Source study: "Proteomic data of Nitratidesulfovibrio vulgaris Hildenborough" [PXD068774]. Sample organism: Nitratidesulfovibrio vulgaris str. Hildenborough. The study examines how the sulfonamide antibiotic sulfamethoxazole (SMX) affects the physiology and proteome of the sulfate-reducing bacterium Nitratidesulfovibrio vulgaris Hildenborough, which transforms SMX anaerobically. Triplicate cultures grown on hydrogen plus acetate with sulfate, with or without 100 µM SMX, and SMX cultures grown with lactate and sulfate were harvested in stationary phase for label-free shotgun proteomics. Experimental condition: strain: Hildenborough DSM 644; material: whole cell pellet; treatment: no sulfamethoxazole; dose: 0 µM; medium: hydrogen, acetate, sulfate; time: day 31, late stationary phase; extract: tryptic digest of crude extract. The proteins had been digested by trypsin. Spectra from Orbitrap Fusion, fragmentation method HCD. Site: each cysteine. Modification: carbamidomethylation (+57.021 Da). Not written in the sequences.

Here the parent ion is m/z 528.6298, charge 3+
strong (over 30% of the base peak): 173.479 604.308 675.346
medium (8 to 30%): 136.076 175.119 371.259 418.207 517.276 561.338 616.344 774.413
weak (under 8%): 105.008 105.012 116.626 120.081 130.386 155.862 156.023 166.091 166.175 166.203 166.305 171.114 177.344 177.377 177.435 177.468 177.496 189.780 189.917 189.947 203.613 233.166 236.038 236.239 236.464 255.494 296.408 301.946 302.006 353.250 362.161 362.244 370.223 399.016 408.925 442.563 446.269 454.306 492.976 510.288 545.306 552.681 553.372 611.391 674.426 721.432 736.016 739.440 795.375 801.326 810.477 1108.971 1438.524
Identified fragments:
175.119	y1 +R
418.207	y3 +QD
517.276	y4 +V
604.308	y5 +S
675.346	y6 +A
774.413	y7 +V
454.306	b4
553.372	b5 +V
739.440	b7 +EG
810.477	b8 +A
721.432	b7-18
Peptide matches:
1) QLVLVEGAVASVQDR - 99%
PTMs: none
Elemental formula: C68H118N20O23
Calculated mass: 1582.8679 Da
Explained intensity: 35%
Cleavages seen: 9 of 14
Protein match: Large ribosomal subunit protein uL4 (rplD, Q72CH9)
Species: Nitratidesulfovibrio vulgaris
Measured neutral mass: 1582.868 Da